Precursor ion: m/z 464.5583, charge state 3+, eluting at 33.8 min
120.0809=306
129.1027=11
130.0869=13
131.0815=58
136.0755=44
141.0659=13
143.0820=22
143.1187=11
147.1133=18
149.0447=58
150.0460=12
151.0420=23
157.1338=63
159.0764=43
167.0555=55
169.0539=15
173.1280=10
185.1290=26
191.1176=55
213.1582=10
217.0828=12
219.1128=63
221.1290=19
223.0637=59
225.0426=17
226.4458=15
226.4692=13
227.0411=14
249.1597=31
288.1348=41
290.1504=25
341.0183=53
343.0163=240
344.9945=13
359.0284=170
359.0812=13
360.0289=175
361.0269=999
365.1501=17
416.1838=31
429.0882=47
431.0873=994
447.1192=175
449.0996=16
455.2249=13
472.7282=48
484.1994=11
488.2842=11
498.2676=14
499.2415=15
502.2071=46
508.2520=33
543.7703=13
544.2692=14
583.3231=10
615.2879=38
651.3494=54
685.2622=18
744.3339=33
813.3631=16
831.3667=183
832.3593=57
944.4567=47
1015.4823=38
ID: GTFAALSELHCDK (almost certain)
Formula: C60H94N16O20S; Monoisotopic mass: 1390.6551 Da; Error: -1.5 ppm; Cleavages seen: 10 of 12; Neutral mass: 1390.653 Da; Order not fixed by the main ion series: G1-T2, C11-D12
Fragment ions:
ion	m/z
y1	147.1133
y3	365.1501
y4	502.2071
y5	615.2879
y6	744.3339
y7	831.3667
y7 2+	416.1838
y8	944.4567
y8 2+	472.7282
y9	1015.4823
y9 2+	508.2520
y10 2+	543.7703
b2	159.0764
y1-H2O	129.1027
y1-NH3	130.0869
y4-H2O	484.1994
y7-H2O	813.3631
y9-H2O 2+	499.2415
b2-H2O	141.0659
b3-H2O	288.1348
a2	131.0815
internal-FAA	290.1504
Imm-F	120.0809
y10 2+ 13C	544.2692

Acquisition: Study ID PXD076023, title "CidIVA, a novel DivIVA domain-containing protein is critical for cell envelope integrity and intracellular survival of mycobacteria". The digest was prepared with trypsin. MS instrument: orbitrap | fragmentation: HCD.